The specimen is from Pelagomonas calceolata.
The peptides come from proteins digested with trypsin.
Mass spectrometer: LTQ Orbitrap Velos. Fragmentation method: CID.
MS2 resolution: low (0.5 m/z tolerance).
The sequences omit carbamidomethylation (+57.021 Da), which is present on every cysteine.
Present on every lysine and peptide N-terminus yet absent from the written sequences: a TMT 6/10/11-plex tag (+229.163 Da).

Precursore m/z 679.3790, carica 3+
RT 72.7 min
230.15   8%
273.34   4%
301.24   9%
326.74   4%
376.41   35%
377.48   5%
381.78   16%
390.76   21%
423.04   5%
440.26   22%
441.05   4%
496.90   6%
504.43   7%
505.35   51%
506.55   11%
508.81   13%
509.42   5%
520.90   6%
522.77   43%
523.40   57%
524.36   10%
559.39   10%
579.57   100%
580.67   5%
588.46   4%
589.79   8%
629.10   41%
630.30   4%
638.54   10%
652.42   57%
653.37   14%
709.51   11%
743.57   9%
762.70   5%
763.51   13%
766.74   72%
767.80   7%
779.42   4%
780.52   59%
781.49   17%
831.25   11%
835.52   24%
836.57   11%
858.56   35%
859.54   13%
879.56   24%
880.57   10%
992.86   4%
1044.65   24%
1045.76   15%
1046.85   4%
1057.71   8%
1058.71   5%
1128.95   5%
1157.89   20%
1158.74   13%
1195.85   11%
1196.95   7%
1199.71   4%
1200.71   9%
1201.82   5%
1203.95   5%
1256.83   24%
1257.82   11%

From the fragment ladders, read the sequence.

Precursor m/z 679.3790 at 3+ works out to 2035.115 Da neutral mass.

y series, C-terminal end first, starting from the mass of water plus a proton (19.018):
y1 376.41: +357.39 = K(+229.16)
y2 505.35: +128.94 = E
y3 652.42: +147.07 = possibly F, or M(+15.99)
y4 780.52: +128.10 = Q
y5 879.56: +99.04 = V
The gap from the last y ion to the whole peptide (MH+) is 1156.56, which corresponds to a gap (residues unknown)

b series, N-terminal residue first, counted from a proton (1.007):
b 559.39: +558.38 = a gap (residues unknown)
b 743.57: +184.18 = a gap (could be A + L/I, or P + S, in either order)
b 858.56: +114.99 = D
b 1044.65: +186.09 = W
b 1256.83: +212.18 = a gap (could be D + P, or L/I + V, in either order)

b 1044.65 plus y 879.56 differs from the neutral mass plus two protons by 112.92 = L/I

Sequence with mass gaps: [gap 558.38][gap 184.18]DWLVQ[gap 147.07]EK. Mass does not tell L from I, so L stands for either.

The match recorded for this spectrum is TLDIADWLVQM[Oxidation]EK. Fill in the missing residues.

[TMT6plex]-TLD weighs 558.322, for the gap of 558.38.
IA weighs 184.121, for the gap of 184.18.
M[Oxidation] weighs 147.035, for the gap of 147.07.
Whole peptide: calculated 2035.107 Da, measured 2035.115.

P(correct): 0.99
Matched peaks: b8 2+ = 579.57, b11 2+ = 766.74, y4 = 780.52, y3 = 652.42, y2 = 505.35, b7 2+ = 522.77, b9 2+ = 629.10, y1 = 376.41, b6 = 858.56, y5 = 879.56, b7 = 1044.65, b9 = 1256.83, y5 2+ = 440.26, y4 2+ = 390.76, y4 iso1 = 781.49, b7 iso1 = 1045.76, y3 iso1 = 653.37, b6 iso1 = 859.54, y4-NH3 = 763.51, b12 2+ = 831.25, b9 iso1 = 1257.82, y5 iso1 = 880.57, y8-H2O 2+ = 638.54, b3 = 559.39, b5 = 743.57, y7 2+ = 589.79, y6 2+ = 496.90, y1 iso1 = 377.48, y3 2+ = 326.74